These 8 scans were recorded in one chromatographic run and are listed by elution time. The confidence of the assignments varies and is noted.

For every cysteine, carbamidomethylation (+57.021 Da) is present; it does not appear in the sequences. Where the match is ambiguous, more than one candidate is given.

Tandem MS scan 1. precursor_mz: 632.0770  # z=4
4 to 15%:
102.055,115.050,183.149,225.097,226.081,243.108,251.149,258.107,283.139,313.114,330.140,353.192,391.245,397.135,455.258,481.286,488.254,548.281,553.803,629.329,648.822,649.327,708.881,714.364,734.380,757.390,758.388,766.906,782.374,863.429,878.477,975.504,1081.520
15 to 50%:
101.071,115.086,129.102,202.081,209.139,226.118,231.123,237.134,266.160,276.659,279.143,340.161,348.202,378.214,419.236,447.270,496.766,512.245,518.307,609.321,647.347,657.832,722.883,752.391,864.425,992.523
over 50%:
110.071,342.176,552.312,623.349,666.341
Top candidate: KHSKPTQANPQGGISNQEAPIHVS
Match probability: 98%
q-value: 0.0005
Observed mass: 2524.279 Da
Fragment annotation: 101.071 imm(Q), 102.055 imm(E), 110.071 imm(H), 115.050 GG internal, 202.081 SN internal, 209.139 HV-CO internal, 225.097 HS internal, 226.118 PQ internal, 237.134 HV internal, 243.108 NQ internal, 251.149 IH internal, 258.107 QE internal, 266.160 b2, 276.659 y5 2+, 283.139 ANP internal, 330.140 SNQ internal, 340.161 NPQ internal, 342.176 y3, 348.202 PIH internal, 353.192 b3, 419.236 APIH internal, 447.270 PIHV internal, 455.258 y4, 481.286 b4, 488.254 b9-NH3 2+, 496.766 b9 2+, 512.245 PTQAN internal, 552.312 y5, 609.321 b11 2+, 623.349 y6, 657.832 b13-NH3 2+, 666.341 b13 2+, 714.364 b14-NH3 2+, 722.883 b14 2+, 734.380 y7-H2O, 752.391 y7, 757.390 b15-H2O 2+, 863.429 y8-NH3, 878.477 b8, 975.504 b9-NH3, 992.523 b9, 1081.520 y10

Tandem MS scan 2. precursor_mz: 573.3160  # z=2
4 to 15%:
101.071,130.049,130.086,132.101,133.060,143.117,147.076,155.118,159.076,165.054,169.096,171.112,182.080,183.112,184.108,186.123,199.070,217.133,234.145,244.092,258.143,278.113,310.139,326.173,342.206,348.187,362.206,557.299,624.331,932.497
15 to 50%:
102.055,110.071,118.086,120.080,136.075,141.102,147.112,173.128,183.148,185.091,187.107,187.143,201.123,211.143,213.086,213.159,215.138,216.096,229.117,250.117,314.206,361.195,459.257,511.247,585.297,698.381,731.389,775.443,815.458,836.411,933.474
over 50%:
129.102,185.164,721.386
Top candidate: VLPDPIYNSK
Match probability: 99%
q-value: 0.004
Observed mass: 1144.617 Da
Fragment annotation: 129.102 y1-H2O, 130.086 y1-NH3, 136.075 imm(Y), 147.112 y1, 185.164 a2, 213.159 b2, 234.145 y2, 310.139 PDP internal, 348.187 y3, 361.195 y6 2+, 511.247 y4, 624.331 y5, 721.386 y6, 836.411 y7, 933.474 y8

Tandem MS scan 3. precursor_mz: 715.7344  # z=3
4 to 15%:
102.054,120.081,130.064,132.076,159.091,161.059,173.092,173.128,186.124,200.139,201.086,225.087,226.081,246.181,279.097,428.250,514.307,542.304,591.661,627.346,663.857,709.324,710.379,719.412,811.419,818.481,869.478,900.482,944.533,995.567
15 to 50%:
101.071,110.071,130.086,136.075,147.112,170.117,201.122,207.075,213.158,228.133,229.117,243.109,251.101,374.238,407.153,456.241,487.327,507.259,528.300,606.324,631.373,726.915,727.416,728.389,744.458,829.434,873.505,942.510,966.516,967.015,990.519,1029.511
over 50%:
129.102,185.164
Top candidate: VLGGSGRKTANIGDVIVCTVK picked at isotope +1
Match probability: 90%
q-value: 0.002
Observed mass: 2144.181 Da (M+1 peak)
Fragment annotation: 129.102 y1-H2O, 130.086 y1-NH3, 147.112 y1, 185.164 a2, 213.158 b2, 228.133 LGG internal, 246.181 y2, 507.259 y4, 606.324 y5, 627.346 b7, 663.857 b14 2+, 719.412 y6, 818.481 y7, 900.482 y17-H2O 2+, 966.516 y19 2+, 967.015 y19 2+ iso1, 990.519 y9

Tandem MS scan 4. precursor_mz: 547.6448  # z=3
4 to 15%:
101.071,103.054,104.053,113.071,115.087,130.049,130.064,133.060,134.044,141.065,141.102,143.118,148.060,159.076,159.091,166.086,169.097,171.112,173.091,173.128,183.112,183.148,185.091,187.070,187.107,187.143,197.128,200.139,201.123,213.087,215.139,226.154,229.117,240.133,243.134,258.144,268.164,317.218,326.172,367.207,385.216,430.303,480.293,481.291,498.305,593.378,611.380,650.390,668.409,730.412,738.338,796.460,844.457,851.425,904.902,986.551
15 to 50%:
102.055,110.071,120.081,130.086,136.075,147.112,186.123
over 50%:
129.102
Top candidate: EVRLIGQNGDQLGIK picked at isotope +1
Match probability: 99%
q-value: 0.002
Observed mass: 1639.913 Da (M+1 peak)
Fragment annotation: 101.071 imm(Q), 102.055 a1, 129.102 y1-H2O, 130.086 y1-NH3, 147.112 y1, 201.123 a2, 229.117 b2, 317.218 y3, 367.207 b3-H2O, 385.216 b3, 430.303 y4, 480.293 b4-H2O, 498.305 b4, 593.378 b5-H2O, 611.380 b5, 650.390 b6-H2O, 668.409 b6, 730.412 y7, 796.460 b7, 844.457 y8

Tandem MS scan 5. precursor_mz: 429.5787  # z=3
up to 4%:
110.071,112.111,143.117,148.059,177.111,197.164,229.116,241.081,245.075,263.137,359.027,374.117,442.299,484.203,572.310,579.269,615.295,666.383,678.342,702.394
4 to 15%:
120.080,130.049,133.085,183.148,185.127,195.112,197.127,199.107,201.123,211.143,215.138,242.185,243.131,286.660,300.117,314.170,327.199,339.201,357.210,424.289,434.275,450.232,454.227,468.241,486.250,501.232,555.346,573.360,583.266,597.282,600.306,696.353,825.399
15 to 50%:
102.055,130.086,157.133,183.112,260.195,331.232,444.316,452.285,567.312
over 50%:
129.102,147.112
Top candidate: EVKIDEELALK
Match probability: 99%
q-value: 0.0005
Observed mass: 1285.714 Da
Fragment annotation: 102.055 a1, 129.102 y1-H2O, 130.086 y1-NH3, 147.112 y1, 157.133 LA-CO internal, 185.127 LA internal, 201.123 a2, 215.138 EL-CO internal, 229.116 b2, 242.185 y2-H2O, 243.131 EL internal, 245.075 DE internal, 260.195 y2, 314.170 ELA internal, 331.232 y3, 339.201 b3-H2O, 357.210 b3, 374.117 DEE internal, 444.316 y4, 452.285 b4-H2O, 486.250 KIDE internal, 555.346 y5-H2O, 567.312 b5-H2O, 573.360 y5, 696.353 b6-H2O, 702.394 y6, 825.399 b7-H2O

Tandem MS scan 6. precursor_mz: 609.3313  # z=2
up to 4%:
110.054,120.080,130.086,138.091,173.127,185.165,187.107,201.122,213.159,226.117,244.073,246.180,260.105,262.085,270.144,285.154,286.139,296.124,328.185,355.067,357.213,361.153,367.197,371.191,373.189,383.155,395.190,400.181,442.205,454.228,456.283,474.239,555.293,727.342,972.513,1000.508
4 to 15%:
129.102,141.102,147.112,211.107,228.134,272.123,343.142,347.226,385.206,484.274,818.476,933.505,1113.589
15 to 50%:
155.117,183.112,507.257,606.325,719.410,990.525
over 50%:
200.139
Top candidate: NIGDVIVCTVK
Match probability: 99%
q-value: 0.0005
Observed mass: 1216.648 Da
Fragment annotation: 129.102 y1-H2O, 130.086 y1-NH3, 147.112 y1, 173.127 TV-CO internal, 183.112 TV-H2O internal, 185.165 VI-CO internal, 200.139 a2, 201.122 TV internal, 211.107 b2-NH3, 213.159 VI internal, 228.134 b2, 244.073 CT-H2O internal, 246.180 y2, 260.105 VC internal, 262.085 CT internal, 272.123 GDV internal, 285.154 b3, 286.139 IGD internal, 328.185 DVI internal, 343.142 VCT-H2O internal, 347.226 y3, 361.153 VCT internal, 373.189 IVC internal, 383.155 b4-NH3, 385.206 IGDV internal, 400.181 b4, 474.239 IVCT internal, 507.257 y4, 606.325 y5, 719.410 y6, 818.476 y7, 933.505 y8, 972.513 y9-H2O, 990.525 y9

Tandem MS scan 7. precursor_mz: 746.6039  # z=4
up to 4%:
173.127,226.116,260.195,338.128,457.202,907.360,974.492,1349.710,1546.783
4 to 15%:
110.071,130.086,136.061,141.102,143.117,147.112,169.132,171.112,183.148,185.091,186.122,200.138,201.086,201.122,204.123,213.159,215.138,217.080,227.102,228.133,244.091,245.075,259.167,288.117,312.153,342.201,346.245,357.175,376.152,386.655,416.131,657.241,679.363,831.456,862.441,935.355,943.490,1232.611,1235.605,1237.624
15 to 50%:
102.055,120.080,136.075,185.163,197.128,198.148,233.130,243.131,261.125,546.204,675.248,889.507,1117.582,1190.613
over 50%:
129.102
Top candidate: CRNDEPYTTDAINEITEQMNQLAKK picked at isotope +1
Match probability: 90%
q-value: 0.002
Observed mass: 2982.386 Da (M+1 peak)
Fragment annotation: 102.055 imm(E), 129.102 y1-H2O, 130.086 y1-NH3, 136.075 imm(Y), 147.112 y1, 288.117 TDA internal, 338.128 b5 2+, 346.245 y3, 357.175 INE internal, 386.655 b6 2+, 546.204 b4, 657.241 b5-H2O, 675.248 b5, 935.355 b7, 943.490 y8-NH3, 1190.613 y10, 1546.783 y13

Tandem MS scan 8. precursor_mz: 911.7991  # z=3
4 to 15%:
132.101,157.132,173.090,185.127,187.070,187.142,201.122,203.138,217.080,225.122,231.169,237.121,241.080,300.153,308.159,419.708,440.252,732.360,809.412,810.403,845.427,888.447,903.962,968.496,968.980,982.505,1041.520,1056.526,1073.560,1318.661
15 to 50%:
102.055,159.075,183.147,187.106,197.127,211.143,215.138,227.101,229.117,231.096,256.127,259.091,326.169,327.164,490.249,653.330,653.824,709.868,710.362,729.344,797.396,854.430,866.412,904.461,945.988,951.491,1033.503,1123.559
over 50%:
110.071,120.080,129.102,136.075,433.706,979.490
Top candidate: LPPN(deam)VVEESARASFSVLGDILGSAM(ox)R picked at isotope +1
Match probability: 35%
Other candidates: EENIKIDLSSISYSDDKTFSLLSK picked at isotope +1 (confidence 15%)
Observed mass: 2732.375 Da (M+1 peak)
Fragment annotation for the leading candidate: 102.055 imm(E), 120.080 imm(F), 183.147 a2, 211.143 b2, 1056.526 y20 2+

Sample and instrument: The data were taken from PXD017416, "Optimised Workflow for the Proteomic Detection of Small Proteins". Sample organism: Bacillus subtilis subsp. subtilis str. 168. Conditions of this sample: strain: 168 trp+; material: cells (intracellular proteins); extract: Lys-C digest; method: Q Exactive, HCD. Fragmentation was done with HCD.